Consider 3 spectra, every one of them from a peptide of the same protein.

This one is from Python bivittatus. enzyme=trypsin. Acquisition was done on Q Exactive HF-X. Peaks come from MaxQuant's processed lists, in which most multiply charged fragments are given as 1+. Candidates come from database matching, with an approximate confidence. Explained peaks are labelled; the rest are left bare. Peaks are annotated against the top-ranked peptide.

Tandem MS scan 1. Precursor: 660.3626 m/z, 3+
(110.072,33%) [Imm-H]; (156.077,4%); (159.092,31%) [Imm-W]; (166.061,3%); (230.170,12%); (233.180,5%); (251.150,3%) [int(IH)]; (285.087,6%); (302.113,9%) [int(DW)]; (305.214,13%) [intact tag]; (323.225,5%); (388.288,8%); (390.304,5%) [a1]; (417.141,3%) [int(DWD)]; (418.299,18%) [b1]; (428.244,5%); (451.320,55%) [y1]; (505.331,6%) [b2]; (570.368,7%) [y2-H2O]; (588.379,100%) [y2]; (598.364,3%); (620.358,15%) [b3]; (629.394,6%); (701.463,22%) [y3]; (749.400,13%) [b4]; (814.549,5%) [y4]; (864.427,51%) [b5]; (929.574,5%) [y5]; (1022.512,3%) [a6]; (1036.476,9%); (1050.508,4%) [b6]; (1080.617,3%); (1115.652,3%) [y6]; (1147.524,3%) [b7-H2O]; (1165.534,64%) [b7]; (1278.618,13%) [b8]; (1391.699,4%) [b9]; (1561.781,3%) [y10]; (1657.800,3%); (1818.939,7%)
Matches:
#1 [TMTpro]-ISDEDWDIIHK[TMTpro] (0.99)

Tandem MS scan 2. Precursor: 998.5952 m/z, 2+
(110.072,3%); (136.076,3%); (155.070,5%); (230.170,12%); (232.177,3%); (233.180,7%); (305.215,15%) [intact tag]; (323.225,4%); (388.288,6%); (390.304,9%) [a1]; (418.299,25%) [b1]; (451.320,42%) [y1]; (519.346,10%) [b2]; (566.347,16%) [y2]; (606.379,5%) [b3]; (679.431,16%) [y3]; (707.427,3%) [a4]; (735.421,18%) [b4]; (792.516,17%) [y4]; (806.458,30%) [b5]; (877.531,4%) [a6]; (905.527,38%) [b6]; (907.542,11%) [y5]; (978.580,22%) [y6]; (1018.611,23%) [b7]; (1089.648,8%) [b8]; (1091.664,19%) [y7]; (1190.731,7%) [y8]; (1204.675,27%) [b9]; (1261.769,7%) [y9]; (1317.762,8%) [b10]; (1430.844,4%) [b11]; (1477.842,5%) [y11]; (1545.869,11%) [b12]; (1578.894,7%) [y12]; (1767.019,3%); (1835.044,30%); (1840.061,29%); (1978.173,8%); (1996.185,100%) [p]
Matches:
#1 [TMTpro]-LTSEAVIADILDK[TMTpro] (0.99)

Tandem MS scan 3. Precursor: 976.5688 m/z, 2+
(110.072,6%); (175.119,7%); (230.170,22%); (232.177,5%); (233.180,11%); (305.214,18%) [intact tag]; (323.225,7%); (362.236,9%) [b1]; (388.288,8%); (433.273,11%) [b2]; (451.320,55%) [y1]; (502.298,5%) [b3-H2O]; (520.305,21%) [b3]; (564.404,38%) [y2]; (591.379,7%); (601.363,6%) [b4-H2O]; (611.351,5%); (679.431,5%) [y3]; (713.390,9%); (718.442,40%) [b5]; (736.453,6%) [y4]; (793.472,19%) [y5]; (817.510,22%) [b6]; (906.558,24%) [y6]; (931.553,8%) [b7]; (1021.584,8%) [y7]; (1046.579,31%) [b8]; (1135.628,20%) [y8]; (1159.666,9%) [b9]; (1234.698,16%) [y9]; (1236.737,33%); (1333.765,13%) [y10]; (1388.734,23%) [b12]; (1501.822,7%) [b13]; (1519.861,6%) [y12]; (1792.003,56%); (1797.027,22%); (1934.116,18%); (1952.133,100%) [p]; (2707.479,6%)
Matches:
#1 [TMTpro]-GASVVVNDLGGDIK[TMTpro] (0.99)

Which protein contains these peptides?
Peroxisomal multifunctional enzyme type 2 (HSD17B4, A0A9F2N745).

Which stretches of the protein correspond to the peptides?
GASVVVNDLGGDIK (33-46), ISDEDWDIIHK (111-121), LTSEAVIADILDK (424-436).

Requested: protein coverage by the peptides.
Coverage = 38/739 residues = 5%.